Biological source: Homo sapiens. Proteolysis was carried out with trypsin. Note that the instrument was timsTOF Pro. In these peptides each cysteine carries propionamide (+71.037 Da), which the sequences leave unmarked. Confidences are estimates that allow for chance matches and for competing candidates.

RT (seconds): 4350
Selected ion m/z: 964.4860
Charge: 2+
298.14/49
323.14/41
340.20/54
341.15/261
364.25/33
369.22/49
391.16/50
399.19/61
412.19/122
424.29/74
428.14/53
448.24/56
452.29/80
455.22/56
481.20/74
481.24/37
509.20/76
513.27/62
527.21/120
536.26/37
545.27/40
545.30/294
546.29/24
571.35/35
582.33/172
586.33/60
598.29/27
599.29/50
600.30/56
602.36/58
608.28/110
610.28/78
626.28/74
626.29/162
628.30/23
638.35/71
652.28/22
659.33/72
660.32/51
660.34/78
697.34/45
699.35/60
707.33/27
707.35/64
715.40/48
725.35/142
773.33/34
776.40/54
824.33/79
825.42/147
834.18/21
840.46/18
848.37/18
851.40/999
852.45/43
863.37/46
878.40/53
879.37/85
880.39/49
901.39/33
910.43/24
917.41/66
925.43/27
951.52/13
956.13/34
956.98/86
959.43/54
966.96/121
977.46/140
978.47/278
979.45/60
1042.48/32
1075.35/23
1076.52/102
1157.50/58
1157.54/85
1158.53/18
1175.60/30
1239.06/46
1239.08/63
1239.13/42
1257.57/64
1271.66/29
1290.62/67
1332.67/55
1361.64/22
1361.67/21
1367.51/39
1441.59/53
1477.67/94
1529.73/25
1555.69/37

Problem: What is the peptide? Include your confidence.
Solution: IIPGADADVVVW(+31.99)DPEATK (fairly high)

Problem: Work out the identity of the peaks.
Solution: 448.24 -> y4, 545.30 -> y5, 660.32 -> y6, 878.40 -> y7, 977.46 -> y8, 1076.52 -> y9, 1175.60 -> y10, 1290.62 -> y11, 1361.67 -> y12, 851.40 -> y16^2, 452.29 -> b5, 638.35 -> b7, 852.45 -> b9, 951.52 -> b10, 1529.73 -> y14-H2O, 424.29 -> a5, 298.14 -> internal-PEA, 341.15 -> internal-PGAD, 412.19 -> internal-PGADA

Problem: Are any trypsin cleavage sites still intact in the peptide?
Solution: Count: 0.

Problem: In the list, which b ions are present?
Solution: b5, b7, b9 and b10.

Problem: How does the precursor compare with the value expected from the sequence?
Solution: The calculated m/z equals 964.4860; accordingly, the error equals 0.0 ppm.